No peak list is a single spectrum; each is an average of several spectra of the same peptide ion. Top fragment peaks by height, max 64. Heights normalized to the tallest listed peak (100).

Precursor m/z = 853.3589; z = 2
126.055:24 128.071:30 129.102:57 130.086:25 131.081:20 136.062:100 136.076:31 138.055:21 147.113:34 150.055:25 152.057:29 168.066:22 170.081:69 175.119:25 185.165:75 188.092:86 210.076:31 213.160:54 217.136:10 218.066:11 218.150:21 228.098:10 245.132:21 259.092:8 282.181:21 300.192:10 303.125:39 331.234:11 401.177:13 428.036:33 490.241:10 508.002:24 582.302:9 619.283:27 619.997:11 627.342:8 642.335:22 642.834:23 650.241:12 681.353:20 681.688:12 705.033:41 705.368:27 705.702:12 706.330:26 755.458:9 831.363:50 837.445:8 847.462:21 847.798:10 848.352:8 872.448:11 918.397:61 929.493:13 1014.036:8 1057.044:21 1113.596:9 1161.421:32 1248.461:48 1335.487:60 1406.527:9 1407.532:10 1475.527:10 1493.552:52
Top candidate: VLSASSY(ph)SPDEWER (0.99)
Chemical formula: C71H105N18O29P
Intensity explained: 34%
Bond coverage: 10 of 13
Source protein: Signal transduction protein PmrD (pmrD, P37590)
Protein positions: 66-79
Species: Escherichia coli
Stretches of unproven order: V1-L2, P9-D10, W12-E13
Fragment annotation:
126.055 24 unassigned
128.071 30 unassigned
129.102 57 unassigned
130.086 25 unassigned
131.081 20 unassigned
136.062 100 unassigned
136.076 31 imm(Y)
138.055 21 unassigned
147.113 34 unassigned
150.055 25 unassigned
152.057 29 unassigned
168.066 22 unassigned
170.081 69 unassigned
175.119 25 y1
185.165 75 a2
188.092 86 unassigned
210.076 31 unassigned
213.160 54 b2
217.136 10 unassigned
218.066 11 unassigned
218.150 21 unassigned
228.098 10 unassigned
245.132 21 unassigned
259.092 8 unassigned
282.181 21 b3-H2O
300.192 10 b3
303.125 39 unassigned
331.234 11 unassigned
401.177 13 unassigned
428.036 33 unassigned
490.241 10 y3
508.002 24 unassigned
582.302 9 unassigned
619.283 27 y4
619.997 11 unassigned
627.342 8 unassigned
642.335 22 unassigned
642.834 23 unassigned
650.241 12 unassigned
681.353 20 unassigned
681.688 12 unassigned
705.033 41 unassigned
705.368 27 unassigned
705.702 12 unassigned
706.330 26 unassigned
755.458 9 unassigned
831.363 50 y6
837.445 8 unassigned
847.462 21 unassigned
847.798 10 unassigned
848.352 8 unassigned
872.448 11 unassigned
918.397 61 y7
929.493 13 unassigned
1014.036 8 unassigned
1057.044 21 unassigned
1113.596 9 unassigned
1161.421 32 y8
1248.461 48 y9
1335.487 60 y10
1406.527 9 y11
1407.532 10 y11 iso1
1475.527 10 unassigned
1493.552 52 y12

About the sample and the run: Source organism: Escherichia coli. Fragmentation method: HCD.